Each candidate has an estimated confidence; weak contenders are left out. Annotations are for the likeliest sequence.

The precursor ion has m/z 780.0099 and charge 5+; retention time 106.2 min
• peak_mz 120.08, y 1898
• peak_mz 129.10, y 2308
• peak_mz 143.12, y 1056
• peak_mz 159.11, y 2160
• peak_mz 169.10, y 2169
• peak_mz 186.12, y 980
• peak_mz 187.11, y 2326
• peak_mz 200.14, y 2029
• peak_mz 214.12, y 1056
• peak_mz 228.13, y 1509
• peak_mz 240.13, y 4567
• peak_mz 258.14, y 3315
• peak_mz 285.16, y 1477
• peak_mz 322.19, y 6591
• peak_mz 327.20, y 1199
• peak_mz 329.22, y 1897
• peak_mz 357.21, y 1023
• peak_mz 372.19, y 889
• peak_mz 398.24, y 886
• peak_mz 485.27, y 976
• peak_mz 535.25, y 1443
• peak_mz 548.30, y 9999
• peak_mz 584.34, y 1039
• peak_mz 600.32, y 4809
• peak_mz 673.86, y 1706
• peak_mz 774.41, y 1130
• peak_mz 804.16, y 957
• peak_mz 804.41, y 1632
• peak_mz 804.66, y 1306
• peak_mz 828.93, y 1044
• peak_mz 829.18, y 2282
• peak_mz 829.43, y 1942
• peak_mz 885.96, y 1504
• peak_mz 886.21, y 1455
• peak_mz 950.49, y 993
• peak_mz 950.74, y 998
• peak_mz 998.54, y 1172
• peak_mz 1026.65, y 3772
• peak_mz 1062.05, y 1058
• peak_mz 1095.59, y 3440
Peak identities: 120.08 F immonium, 159.11 a2, 169.10 b2-H2O, 186.12 GK internal, 187.11 b2, 200.14 NI-CO internal, 214.12 VN internal, 228.13 NI internal, 240.13 b3-H2O, 258.14 b3, 285.16 AVN internal, 322.19 y2, 327.20 VNI internal, 329.22 a4, 357.21 b4, 372.19 SAVN internal, 398.24 AVNI internal, 548.30 y9++, 584.34 b6, 998.54 y8, 1062.05 y18++, 1095.59 y9
First choice: VSAVNIVGQGKPSFC[+57.0215]TKPITC[+57.0215]KDELAPPTLHLDFR (prob. 60%)
Measured neutral mass: 3895.013 Da

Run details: Material from Homo sapiens was analysed. The study tests whether neural progenitor cells derived from patient induced pluripotent stem cells model a homoplasmic MT-ATP6 mitochondrial DNA mutation, and uses them for phenotype-based drug screening. The proteomics runs profile seven cell samples, each measured as a single unfractionated run and as strong cation exchange fractions. The digesting enzyme was trypsin. Which fragmentation method? HCD.